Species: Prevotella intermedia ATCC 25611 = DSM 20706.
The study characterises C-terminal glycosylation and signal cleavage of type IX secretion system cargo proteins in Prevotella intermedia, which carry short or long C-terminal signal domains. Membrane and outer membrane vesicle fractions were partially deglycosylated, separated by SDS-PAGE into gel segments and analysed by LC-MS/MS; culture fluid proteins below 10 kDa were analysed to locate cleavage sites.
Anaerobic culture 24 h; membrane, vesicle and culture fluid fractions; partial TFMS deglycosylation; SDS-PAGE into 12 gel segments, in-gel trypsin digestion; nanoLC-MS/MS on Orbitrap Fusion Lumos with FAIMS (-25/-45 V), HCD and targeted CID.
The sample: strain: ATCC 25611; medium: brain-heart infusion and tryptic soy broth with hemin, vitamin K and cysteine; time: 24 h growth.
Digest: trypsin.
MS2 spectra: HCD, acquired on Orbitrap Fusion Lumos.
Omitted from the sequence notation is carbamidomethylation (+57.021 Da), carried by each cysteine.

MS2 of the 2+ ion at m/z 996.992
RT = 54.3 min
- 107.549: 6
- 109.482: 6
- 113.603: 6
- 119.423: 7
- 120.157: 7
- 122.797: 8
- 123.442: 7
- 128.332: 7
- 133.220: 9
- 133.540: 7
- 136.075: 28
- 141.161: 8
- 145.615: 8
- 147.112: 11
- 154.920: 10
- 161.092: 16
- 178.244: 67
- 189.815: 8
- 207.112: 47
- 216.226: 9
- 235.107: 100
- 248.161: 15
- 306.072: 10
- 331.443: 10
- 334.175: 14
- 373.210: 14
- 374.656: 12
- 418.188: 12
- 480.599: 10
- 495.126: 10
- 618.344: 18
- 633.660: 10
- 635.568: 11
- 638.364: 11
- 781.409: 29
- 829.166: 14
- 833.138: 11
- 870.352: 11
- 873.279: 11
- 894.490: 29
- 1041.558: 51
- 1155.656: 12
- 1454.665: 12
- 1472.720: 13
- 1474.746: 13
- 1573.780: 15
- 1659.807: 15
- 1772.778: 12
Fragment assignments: 147.11 = y1, 248.16 = y2, 618.34 = y5, 781.41 = y6, 894.49 = y7, 1041.56 = y8, 1659.81 = y14, 235.11 = b2, 334.18 = b3, 373.21 = y3-H2O, 207.11 = a2, 136.08 = immonium Y
Top candidate: YAVSTDSDIFLYNLE[Methyl]TK
Conf.: 90%
Other candidates: none
Mods: methylation on E15; Formula: C91H137N19O31; Theoretical neutral mass: 1991.9728 Da; Bond coverage: 8 of 16; Measured neutral mass: 1991.969 Da